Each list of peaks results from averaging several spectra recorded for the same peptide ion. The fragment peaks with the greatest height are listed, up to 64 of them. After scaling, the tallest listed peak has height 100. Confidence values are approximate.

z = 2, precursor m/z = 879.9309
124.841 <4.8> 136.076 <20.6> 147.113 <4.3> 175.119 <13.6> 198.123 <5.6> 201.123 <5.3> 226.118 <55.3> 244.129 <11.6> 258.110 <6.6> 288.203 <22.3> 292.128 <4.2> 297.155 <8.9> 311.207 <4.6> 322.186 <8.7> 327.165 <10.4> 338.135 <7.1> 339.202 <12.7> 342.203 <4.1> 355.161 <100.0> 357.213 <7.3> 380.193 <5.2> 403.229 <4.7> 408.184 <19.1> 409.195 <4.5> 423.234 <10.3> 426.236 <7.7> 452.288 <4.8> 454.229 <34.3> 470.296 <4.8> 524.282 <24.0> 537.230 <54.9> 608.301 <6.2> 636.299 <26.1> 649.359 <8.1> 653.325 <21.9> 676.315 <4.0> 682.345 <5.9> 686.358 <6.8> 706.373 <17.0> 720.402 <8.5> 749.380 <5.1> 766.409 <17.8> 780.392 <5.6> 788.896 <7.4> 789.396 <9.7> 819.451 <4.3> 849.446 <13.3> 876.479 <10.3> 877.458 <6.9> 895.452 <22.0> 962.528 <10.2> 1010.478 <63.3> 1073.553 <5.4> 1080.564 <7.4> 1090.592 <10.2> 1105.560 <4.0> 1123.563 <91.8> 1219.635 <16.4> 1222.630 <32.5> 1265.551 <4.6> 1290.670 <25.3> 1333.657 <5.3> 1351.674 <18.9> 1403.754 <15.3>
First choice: E(-18.01)APQEVIDELETTFR
Assignment confidence: almost certain
Elemental formula: C77H119N19O28 | Calculated mass: 1757.8472 Da | Matched intensity: 68% | Bonds covered: 12 of 14 | From protein: Small ribosomal subunit protein bS6 (rpsF, P02358) | Location: 65-79 | Protein's organism: Escherichia coli | Stretches of unproven order: E1-A2, P3-Q4
Marked peaks: {"y1": 175.119, "y2": 322.186, "y3": 423.234, "y4": 524.282, "y5": 653.325, "y6": 766.409, "y7": 895.452, "y8": 1010.478, "y9": 1123.563, "y10": 1222.630, "y11": 1351.674, "y13++": 788.896, "b4": 408.184, "b5": 537.230, "b6": 636.299, "b7": 749.380, "y9-H2O": 1105.560, "y11-H2O": 1333.657, "a4": 380.193, "a6": 608.301, "int. PQ-CO": 198.123, "int. PQ": 226.118, "int. QE": 258.110, "int. APQ": 297.155, "int. EVI": 342.203, "int. PQE": 355.161, "int. PQEV": 454.229, "int. PQEVID": 682.345, "y13++ isotope": 789.396}

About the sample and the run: Organism: Escherichia coli. How were the ions fragmented? By HCD.